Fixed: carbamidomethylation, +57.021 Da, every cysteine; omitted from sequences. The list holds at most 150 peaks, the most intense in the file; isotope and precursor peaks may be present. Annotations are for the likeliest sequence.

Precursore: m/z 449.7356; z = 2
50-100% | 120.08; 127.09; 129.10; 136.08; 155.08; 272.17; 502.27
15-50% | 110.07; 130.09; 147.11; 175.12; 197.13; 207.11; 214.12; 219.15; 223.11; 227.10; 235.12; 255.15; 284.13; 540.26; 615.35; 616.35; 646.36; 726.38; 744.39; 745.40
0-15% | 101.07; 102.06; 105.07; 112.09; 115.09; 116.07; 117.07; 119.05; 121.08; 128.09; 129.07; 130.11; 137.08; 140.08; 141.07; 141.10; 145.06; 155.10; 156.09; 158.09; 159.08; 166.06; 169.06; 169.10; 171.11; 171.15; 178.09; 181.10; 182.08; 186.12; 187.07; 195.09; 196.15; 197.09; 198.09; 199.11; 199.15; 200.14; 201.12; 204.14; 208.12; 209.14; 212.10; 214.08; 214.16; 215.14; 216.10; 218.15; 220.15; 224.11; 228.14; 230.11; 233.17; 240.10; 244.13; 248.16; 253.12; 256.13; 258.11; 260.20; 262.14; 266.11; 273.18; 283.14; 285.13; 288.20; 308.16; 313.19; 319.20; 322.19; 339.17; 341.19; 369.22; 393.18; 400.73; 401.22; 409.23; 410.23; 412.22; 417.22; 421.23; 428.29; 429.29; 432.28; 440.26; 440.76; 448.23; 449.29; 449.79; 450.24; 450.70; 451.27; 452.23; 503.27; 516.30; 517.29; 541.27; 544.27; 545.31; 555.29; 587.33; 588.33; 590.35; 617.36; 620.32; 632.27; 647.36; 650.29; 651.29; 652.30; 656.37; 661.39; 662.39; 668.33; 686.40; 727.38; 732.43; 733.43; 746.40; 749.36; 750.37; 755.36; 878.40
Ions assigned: [(175.12, "y1+ +R"), (272.17, "y2+ +P"), (401.22, "y3+ +E"), (502.27, "y4+ +T"), (615.35, "y5+ +I"), (744.39, "y6+ +E"), (421.23, "y7++ +P"), (155.08, "b2+ +GP"), (284.13, "b3+ +E"), (158.09, "y1-NH3+"), (255.15, "y2-NH3+"), (726.38, "y6-H2O+"), (412.22, "y7-H2O++"), (266.11, "b3-H2O+"), (127.09, "a2+"), (256.13, "a3+"), (102.06, "imm(E)"), (112.09, "imm(R-NH3)"), (128.09, "a2+ isotope"), (156.09, "b2+ isotope"), (273.18, "y2+ isotope"), (285.13, "b3+ isotope"), (503.27, "y4+ isotope"), (616.35, "y5+ isotope"), (617.36, "y5+ 2nd isotope"), (727.38, "y6-H2O+ isotope"), (745.40, "y6+ isotope"), (746.40, "y6+ 2nd isotope")]
Peptide: GPEITEPR (0.99)
Mods: none
Mass error: +1.2 ppm
Matched intensity: 38%
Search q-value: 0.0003
Species: Candida albicans

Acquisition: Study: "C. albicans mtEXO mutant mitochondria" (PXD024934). Biological source: Candida albicans. Experimental condition: material: isolated mitochondria; extract: FASP trypsin digest. Digested with trypsin. Instrument and fragmentation method: LTQ Orbitrap Elite, HCD.